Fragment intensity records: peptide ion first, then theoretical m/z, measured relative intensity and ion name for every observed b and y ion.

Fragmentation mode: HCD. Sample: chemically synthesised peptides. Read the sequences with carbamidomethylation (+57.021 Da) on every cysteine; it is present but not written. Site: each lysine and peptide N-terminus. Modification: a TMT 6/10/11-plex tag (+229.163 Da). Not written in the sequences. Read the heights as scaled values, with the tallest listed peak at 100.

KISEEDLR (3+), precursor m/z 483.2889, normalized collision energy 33
- 637.374 (2) (b7++)
- 580.832 (100) (b6++)
- 523.318 (4) (b5++)
- 458.797 (4) (b4++)
- 394.276 (1) (b3++)
- 350.760 (2) (b2++)
- 294.218 (3) (b1++)
- 288.203 (66) (y2+)
- 175.119 (6) (y1+)

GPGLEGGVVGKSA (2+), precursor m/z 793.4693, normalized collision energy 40
- 1299.747 (17) (y12+)
- 1202.694 (7) (y11+)
- 1145.673 (7) (y10+)
- 1052.594 (10) (b10+)
- 1032.589 (21) (y9+)
- 995.572 (28) (b9+)
- 903.546 (50) (y8+)
- 896.504 (58) (b8+)
- 846.525 (15) (y7+)
- 797.435 (59) (b7+)
- 789.503 (11) (y6+)
- 748.945 (7) (b12++)
- 740.414 (21) (b6+)
- 705.429 (25) (b11++)
- 690.435 (54) (y5+)
- 683.393 (55) (b5+)
- 650.377 (4) (y12++)
- 591.366 (100) (y4+)
- 554.350 (52) (b4+)
- 534.345 (21) (y3+)
- 441.266 (49) (b3+)
- 384.244 (7) (b2+)
- 287.192 (98) (b1+)

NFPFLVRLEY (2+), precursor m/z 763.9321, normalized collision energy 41
- 1183.651 (24) (y9+)
- 1036.583 (71) (y8+)
- 947.555 (20) (b6+)
- 848.487 (64) (b5+)
- 792.461 (10) (y6+)
- 735.403 (94) (b4+)
- 679.377 (10) (y5+)
- 673.395 (10) (b9++)
- 608.874 (3) (b8++)
- 588.334 (8) (b3+)
- 580.309 (10) (y4+)
- 552.332 (16) (b7++)
- 491.282 (72) (b2+)
- 344.213 (100) (b1+)
- 182.081 (6) (y1+)

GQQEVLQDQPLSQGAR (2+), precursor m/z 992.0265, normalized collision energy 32
- 1808.934 (4) (b15+)
- 1696.861 (2) (y15+)
- 1680.875 (1) (b13+)
- 1568.803 (6) (y14+)
- 1552.817 (3) (b12+)
- 1465.785 (5) (b11+)
- 1440.744 (8) (y13+)
- 1352.701 (1) (b10+)
- 1311.702 (14) (y12+)
- 1255.648 (23) (b9+)
- 1212.633 (22) (y11+)
- 1127.589 (70) (b8+)
- 1099.549 (19) (y10+)
- 1012.562 (15) (b7+)
- 971.490 (17) (y9+)
- 884.504 (27) (b6+)
- 856.464 (100) (y8+)
- 771.420 (40) (b5+)
- 728.405 (29) (y7+)
- 672.351 (41) (b4+)
- 631.352 (2) (y6+)
- 543.309 (17) (b3+)
- 518.268 (10) (y5+)
- 431.236 (6) (y4+)
- 415.250 (18) (b2+)
- 303.178 (7) (y3+)
- 287.192 (10) (b1+)
- 246.156 (1) (y2+)
- 175.119 (15) (y1+)

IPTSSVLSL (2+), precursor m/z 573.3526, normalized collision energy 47
- 814.487 (5) (b6+)
- 715.419 (40) (b5+)
- 628.387 (22) (b4+)
- 541.355 (10) (b3+)
- 440.307 (3) (b2+)
- 343.254 (100) (b1+)
- 219.134 (22) (y2+)
- 132.102 (19) (y1+)

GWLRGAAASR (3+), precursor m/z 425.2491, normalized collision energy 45
- 870.515 (1) (b6+)
- 586.355 (9) (b3+)
- 532.284 (32) (y6+)
- 494.278 (1) (y9++)
- 475.262 (8) (y5+)
- 473.271 (39) (b2+)
- 471.280 (5) (b7++)
- 435.761 (5) (b6++)
- 404.225 (15) (y4+)
- 401.238 (4) (y8++)
- 400.242 (4) (b5++)
- 371.732 (5) (b4++)
- 344.696 (1) (y7++)
- 333.188 (10) (y3+)
- 287.192 (53) (b1+)
- 262.151 (7) (y2+)
- 175.119 (50) (y1+)
- 159.092 (100) (Imm-W)

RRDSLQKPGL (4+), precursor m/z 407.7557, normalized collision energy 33
- 643.434 (4) (y4+)
- 499.640 (27) (b9+++)
- 493.291 (21) (b6++)
- 486.308 (1) (y7++)
- 480.633 (2) (b8+++)
- 448.282 (100) (b7+++)
- 429.261 (7) (b5++)
- 386.271 (2) (b1+)
- 372.719 (3) (b4++)
- 329.203 (25) (b3++)
- 286.510 (1) (b5+++)
- 286.176 (38) (y3+)
- 271.690 (5) (b2++)
- 248.815 (3) (b4+++)
- 219.805 (6) (b3+++)
- 189.123 (3) (y2+)
- 132.102 (4) (y1+)

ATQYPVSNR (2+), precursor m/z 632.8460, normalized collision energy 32
- 1090.573 (29) (b8+)
- 976.530 (15) (b7+)
- 964.485 (58) (y8+)
- 889.498 (42) (b6+)
- 863.437 (19) (y7+)
- 790.430 (6) (b5+)
- 735.378 (22) (y6+)
- 693.377 (100) (b4+)
- 572.315 (36) (y5+)
- 530.314 (46) (b3+)
- 475.262 (3) (y4+)
- 402.255 (13) (b2+)
- 376.194 (4) (y3+)
- 301.207 (27) (b1+)
- 289.162 (4) (y2+)
- 175.119 (31) (y1+)

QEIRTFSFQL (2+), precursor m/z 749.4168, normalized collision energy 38
- 1140.605 (22) (y9+)
- 1011.562 (47) (y8+)
- 898.478 (22) (y7+)
- 683.869 (89) (b9++)
- 619.840 (44) (b8++)
- 600.355 (49) (b3+)
- 546.306 (22) (b7++)
- 502.790 (11) (b6++)
- 487.271 (100) (b2+)
- 358.229 (54) (b1+)
- 260.160 (13) (y2+)
- 132.102 (17) (y1+)

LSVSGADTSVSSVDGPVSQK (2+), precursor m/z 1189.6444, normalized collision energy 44
- 1591.801 (1) (b15+)
- 1534.780 (2) (b14+)
- 1320.684 (1) (b12+)
- 1233.652 (6) (b11+)
- 1232.668 (2) (y10+)
- 1146.620 (6) (b10+)
- 1145.636 (2) (y9+)
- 1058.604 (2) (y8+)
- 1047.552 (16) (b9+)
- 960.520 (16) (b8+)
- 959.536 (9) (y7+)
- 859.472 (55) (b7+)
- 844.509 (42) (y6+)
- 787.488 (15) (y5+)
- 744.445 (17) (b6+)
- 673.408 (27) (b5+)
- 616.387 (30) (b4+)
- 591.366 (51) (y3+)
- 529.355 (33) (b3+)
- 504.334 (21) (y2+)
- 430.286 (100) (b2+)
- 376.276 (48) (y1+)
- 343.254 (70) (b1+)

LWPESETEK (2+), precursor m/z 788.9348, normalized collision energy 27
- 1234.615 (20) (y8+)
- 1201.594 (5) (b8+)
- 1072.551 (1) (b7+)
- 1048.536 (66) (y7+)
- 971.504 (4) (b6+)
- 951.483 (4) (y6+)
- 842.461 (2) (b5+)
- 822.441 (14) (y5+)
- 755.429 (9) (b4+)
- 735.409 (5) (y4+)
- 626.386 (2) (b3+)
- 617.811 (20) (y8++)
- 606.366 (13) (y3+)
- 529.334 (100) (b2+)
- 524.772 (7) (y7++)
- 505.318 (5) (y2+)
- 376.276 (26) (y1+)
- 343.254 (95) (b1+)

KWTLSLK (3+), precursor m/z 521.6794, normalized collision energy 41
- 1074.671 (11) (b5+)
- 987.639 (7) (b4+)
- 976.603 (26) (y6+)
- 874.555 (9) (b3+)
- 790.524 (28) (y5+)
- 689.476 (46) (y4+)
- 594.381 (12) (b6++)
- 587.428 (21) (b1+)
- 576.392 (81) (y3+)
- 537.839 (53) (b5++)
- 494.323 (24) (b4++)
- 489.360 (37) (y2+)
- 437.781 (76) (b3++)
- 387.257 (30) (b2++)
- 376.276 (100) (y1+)
- 294.218 (50) (b1++)

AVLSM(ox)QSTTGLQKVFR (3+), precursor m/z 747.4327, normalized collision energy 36
- 1365.805 (2) (y10+)
- 1278.773 (2) (y9+)
- 1177.725 (4) (y8+)
- 1076.678 (3) (y7+)
- 1033.590 (2) (b15++)
- 962.518 (1) (b7+)
- 910.521 (1) (b13++)
- 864.469 (1) (y13++)
- 747.427 (100) (b5+)
- 683.406 (4) (y10++)
- 639.890 (2) (y9++)
- 600.392 (5) (b4+)
- 538.843 (2) (y7++)
- 513.360 (4) (b3+)
- 400.276 (6) (b2+)
- 301.207 (6) (b1+)
- 175.119 (6) (y1+)

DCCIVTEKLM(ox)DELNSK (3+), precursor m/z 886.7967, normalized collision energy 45
- 1107.501 (23) (b7+)
- 978.459 (27) (b6+)
- 877.411 (63) (b5+)
- 819.477 (26) (y5+)
- 789.425 (7) (b9++)
- 778.343 (77) (b4+)
- 732.883 (21) (b8++)
- 690.435 (19) (y4+)
- 665.258 (100) (b3+)
- 577.351 (33) (y3+)
- 505.228 (35) (b2+)
- 463.308 (38) (y2+)
- 376.276 (73) (y1+)
- 345.197 (63) (b1+)